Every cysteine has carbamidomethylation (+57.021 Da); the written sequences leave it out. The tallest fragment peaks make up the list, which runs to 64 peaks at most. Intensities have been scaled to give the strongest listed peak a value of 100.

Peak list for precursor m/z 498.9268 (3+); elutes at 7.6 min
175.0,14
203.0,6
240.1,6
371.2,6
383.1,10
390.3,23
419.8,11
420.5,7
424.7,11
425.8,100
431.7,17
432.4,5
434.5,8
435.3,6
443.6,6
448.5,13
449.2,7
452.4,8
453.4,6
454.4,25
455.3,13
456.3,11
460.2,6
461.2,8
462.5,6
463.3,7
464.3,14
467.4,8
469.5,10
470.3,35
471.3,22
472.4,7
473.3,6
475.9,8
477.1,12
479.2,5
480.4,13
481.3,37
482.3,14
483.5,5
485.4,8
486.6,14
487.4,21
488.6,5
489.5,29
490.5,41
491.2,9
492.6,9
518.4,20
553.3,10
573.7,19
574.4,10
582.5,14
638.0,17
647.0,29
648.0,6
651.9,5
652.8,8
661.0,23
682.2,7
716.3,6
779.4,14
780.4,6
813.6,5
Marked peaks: 175.0 (y1 or a2), 203.0 (b2), 390.3 (y6++), 454.4 (y7++), 460.2 (b4), 470.3 (y11+++), 518.4 (y8++), 553.3 (y4), 582.5 (y9++), 647.0 (y10++), 661.0 (b11++), 682.2 (y5), 716.3 (b6), 779.4 (y6), 780.4 (y6 13C), 813.6 (b7)
Call: SDEQKKPEQIHR [99%]
PTMs: none
Calculated mass: 1493.7587 Da
Precursor error: -0.1 ppm
Matched intensity: 28%
Bonds covered: 9 of 11
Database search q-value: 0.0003
Protein: Deferrochelatase (efeB, P39597)
Location: 2-13
Neutral mass: 1493.759 Da

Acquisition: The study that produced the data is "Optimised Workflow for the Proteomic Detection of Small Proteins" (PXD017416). The sample was prepared from Bacillus subtilis subsp. subtilis str. 168. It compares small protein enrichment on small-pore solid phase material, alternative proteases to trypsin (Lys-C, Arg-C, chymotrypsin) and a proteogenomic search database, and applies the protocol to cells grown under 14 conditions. Sample details: strain: 168 trp+; material: cells (intracellular proteins); extract: Arg-C digest; method: LTQ Orbitrap Elite, CID. Protein digestion was performed with trypsin. Fragmentation used: CID. Fragment tolerance: 0.5 m/z.